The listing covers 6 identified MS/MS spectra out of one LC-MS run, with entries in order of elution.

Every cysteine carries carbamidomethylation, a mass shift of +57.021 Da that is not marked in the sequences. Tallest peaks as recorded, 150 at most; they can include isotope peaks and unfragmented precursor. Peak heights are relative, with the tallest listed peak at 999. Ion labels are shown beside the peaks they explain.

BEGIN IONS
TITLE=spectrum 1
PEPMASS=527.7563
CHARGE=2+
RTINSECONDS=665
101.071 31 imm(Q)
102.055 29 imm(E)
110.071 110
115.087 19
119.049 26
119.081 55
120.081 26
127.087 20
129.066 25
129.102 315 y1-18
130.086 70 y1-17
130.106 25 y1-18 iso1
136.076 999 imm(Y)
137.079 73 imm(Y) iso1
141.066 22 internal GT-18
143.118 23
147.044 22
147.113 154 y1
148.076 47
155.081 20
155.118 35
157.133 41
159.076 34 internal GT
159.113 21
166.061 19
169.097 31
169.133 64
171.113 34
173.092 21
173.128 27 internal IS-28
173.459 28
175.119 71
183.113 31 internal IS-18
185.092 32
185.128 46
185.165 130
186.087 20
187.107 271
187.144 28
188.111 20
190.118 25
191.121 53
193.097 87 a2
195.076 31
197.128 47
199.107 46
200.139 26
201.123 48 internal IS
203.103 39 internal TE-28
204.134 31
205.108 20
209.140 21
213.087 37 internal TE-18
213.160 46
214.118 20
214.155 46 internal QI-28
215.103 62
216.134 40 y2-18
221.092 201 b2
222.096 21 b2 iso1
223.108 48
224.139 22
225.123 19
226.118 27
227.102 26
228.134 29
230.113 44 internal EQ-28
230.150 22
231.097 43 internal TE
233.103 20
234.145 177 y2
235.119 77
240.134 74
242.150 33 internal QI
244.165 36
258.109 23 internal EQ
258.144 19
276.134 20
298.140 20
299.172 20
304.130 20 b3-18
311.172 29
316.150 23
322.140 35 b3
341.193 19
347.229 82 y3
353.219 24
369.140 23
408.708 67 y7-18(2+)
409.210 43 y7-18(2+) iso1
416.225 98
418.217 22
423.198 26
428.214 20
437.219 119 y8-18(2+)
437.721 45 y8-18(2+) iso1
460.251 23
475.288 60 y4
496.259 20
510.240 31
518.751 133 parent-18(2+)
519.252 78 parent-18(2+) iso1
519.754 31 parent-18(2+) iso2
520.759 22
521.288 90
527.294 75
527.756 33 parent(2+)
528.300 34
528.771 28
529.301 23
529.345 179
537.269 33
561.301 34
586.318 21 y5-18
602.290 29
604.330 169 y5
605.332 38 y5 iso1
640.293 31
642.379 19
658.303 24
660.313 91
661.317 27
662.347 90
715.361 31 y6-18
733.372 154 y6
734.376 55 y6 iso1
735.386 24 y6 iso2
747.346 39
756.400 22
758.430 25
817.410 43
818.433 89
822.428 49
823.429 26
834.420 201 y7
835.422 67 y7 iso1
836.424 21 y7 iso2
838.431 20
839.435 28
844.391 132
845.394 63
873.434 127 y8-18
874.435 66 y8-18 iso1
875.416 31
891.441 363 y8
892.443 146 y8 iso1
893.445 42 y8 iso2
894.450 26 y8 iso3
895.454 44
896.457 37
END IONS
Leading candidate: YGTEEQISK
Probability correct: 0.99
Error: +0.2 ppm | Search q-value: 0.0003 | Precursor neutral mass: 1053.498 Da

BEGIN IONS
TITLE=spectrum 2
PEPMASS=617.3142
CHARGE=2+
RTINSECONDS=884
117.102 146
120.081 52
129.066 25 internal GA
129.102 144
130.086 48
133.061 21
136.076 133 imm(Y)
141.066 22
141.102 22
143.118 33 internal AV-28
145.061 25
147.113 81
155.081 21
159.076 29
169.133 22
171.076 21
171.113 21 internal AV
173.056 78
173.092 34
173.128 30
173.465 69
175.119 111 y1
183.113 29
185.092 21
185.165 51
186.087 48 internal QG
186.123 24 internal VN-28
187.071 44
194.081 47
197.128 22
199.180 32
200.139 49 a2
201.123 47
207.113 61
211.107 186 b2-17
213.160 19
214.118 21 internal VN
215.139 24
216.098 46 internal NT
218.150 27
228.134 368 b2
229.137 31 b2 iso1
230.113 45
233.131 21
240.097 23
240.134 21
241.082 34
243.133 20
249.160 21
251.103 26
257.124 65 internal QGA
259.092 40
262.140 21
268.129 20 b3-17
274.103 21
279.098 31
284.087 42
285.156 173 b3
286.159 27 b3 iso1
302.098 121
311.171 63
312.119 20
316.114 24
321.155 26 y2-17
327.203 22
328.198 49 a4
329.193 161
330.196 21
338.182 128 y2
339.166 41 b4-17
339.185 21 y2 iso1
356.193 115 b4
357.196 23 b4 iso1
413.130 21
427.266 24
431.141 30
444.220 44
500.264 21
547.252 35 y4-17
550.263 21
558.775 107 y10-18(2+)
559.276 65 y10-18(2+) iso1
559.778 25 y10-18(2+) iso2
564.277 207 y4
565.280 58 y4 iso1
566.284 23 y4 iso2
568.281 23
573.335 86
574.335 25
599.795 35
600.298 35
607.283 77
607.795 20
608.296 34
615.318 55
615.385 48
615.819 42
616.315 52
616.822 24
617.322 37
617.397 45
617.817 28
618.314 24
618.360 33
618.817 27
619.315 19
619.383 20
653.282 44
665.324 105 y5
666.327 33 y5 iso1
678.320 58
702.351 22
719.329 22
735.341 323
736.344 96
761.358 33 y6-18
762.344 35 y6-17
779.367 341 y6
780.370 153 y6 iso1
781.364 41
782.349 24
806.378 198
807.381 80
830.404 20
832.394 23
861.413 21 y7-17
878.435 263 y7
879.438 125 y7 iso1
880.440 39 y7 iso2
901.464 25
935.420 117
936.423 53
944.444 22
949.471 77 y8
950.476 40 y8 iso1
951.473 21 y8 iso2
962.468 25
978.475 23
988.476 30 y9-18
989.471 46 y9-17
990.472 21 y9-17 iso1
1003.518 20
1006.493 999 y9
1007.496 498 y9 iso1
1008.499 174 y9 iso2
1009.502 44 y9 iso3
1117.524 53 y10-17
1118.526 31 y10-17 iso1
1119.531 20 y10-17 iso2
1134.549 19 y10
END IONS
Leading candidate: VQGAVNTPEYR
Probability correct: 0.99
Error: -0.9 ppm | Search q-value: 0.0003 | Precursor neutral mass: 1232.614 Da

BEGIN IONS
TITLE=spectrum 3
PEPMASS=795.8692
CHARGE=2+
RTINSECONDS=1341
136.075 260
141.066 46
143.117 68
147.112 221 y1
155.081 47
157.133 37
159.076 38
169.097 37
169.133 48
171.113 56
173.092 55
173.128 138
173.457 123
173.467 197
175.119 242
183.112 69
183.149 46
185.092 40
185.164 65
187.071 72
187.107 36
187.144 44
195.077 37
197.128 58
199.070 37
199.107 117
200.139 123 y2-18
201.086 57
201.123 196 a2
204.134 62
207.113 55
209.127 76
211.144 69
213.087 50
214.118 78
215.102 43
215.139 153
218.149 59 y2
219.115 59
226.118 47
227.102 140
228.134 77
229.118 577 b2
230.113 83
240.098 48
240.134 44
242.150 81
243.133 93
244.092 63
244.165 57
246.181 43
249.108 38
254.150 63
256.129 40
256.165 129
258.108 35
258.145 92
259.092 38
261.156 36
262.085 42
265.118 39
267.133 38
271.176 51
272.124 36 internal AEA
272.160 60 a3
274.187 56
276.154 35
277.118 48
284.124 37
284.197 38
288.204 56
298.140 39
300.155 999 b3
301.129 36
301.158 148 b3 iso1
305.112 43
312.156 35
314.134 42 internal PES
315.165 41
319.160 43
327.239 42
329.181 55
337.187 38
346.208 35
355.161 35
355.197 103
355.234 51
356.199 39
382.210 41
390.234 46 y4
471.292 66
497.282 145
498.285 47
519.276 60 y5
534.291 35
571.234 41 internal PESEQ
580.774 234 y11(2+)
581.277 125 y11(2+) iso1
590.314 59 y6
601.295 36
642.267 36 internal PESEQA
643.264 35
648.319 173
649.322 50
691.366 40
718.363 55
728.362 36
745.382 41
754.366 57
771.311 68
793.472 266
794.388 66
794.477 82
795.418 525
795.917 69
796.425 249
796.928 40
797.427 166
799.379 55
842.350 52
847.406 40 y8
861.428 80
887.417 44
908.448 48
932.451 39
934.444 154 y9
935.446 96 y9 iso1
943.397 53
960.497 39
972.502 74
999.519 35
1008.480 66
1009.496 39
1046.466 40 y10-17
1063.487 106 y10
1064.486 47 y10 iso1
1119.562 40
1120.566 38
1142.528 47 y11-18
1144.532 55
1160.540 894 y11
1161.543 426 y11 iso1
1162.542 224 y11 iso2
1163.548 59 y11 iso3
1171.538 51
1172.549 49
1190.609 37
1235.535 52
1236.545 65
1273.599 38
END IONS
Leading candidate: IDAMPESEQAEATAK
Probability correct: 0.99
Error: -0.3 ppm | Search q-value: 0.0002 | Precursor neutral mass: 1589.724 Da

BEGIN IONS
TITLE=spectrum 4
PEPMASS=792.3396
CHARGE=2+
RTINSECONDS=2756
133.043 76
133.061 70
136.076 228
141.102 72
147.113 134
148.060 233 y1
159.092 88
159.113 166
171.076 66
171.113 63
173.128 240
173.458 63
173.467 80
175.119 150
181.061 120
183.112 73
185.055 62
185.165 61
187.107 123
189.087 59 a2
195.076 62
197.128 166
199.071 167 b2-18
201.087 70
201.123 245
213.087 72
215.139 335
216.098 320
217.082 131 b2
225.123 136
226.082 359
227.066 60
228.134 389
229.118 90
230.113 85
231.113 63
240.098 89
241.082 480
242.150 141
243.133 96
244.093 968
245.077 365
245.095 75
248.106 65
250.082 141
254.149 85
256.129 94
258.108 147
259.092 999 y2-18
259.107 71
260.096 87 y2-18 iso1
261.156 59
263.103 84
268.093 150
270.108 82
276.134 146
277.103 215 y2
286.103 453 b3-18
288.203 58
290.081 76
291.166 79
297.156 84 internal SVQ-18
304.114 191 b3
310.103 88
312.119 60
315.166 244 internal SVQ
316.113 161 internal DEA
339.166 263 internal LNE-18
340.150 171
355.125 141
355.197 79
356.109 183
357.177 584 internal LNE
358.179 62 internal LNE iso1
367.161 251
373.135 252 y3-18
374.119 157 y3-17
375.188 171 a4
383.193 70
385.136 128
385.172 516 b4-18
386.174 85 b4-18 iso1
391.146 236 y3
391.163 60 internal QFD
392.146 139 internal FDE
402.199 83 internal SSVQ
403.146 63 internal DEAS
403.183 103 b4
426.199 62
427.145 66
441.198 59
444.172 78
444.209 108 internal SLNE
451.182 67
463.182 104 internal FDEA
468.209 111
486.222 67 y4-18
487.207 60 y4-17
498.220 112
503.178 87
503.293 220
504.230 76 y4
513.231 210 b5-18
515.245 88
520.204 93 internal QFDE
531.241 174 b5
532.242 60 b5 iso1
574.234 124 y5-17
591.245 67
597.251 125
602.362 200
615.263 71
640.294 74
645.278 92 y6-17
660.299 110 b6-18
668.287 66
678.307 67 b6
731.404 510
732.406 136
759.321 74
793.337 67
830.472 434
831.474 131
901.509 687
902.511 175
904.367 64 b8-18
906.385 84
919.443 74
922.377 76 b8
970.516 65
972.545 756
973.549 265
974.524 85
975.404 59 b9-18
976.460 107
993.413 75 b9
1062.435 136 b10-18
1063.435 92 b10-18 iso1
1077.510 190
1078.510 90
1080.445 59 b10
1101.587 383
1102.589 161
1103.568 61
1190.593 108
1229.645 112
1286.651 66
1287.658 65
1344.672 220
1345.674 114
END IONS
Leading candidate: ESSVQFDEASLNEE
Probability correct: 0.99
Error: +0.7 ppm | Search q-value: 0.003 | Precursor neutral mass: 1582.665 Da

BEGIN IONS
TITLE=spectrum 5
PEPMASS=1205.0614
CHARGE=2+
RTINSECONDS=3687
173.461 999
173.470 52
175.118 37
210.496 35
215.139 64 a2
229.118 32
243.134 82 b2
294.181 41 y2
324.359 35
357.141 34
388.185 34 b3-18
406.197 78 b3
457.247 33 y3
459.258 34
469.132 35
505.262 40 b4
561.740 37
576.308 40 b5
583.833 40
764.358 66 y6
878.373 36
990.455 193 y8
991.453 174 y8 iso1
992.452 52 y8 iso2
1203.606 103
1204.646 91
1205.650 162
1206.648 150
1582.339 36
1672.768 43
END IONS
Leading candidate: ELYVAETDQQELPEGSYYFK
Probability correct: 0.90
Error: +0.9 ppm | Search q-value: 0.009 | Precursor neutral mass: 2408.108 Da

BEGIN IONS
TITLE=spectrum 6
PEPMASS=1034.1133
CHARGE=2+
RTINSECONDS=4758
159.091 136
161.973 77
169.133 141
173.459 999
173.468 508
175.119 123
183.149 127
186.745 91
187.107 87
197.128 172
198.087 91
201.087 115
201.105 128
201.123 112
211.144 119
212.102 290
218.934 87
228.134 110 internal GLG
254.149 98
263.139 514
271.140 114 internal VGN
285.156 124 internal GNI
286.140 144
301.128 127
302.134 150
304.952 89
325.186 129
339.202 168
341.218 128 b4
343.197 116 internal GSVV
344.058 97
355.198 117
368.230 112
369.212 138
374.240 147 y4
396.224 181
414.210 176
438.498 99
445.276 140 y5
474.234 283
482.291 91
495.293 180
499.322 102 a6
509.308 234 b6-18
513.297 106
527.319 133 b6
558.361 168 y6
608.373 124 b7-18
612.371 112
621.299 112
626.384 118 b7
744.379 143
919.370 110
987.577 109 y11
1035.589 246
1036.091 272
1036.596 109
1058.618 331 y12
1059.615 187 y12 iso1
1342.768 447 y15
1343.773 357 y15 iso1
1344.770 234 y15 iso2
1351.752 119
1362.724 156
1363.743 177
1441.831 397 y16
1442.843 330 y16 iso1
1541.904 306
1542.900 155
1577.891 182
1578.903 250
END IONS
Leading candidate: IGLGSVVVGNIAATSAVIAGAVK
Probability correct: 0.90
Error: +1.0 ppm | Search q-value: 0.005 | Precursor neutral mass: 2066.212 Da

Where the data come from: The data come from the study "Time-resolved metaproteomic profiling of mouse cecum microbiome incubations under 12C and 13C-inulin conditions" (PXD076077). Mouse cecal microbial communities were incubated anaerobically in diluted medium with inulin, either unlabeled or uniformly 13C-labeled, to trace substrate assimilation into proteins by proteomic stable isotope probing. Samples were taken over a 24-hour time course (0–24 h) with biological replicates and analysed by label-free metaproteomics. Digested with trypsin. MS2 spectra: HCD, acquired on Orbitrap Fusion.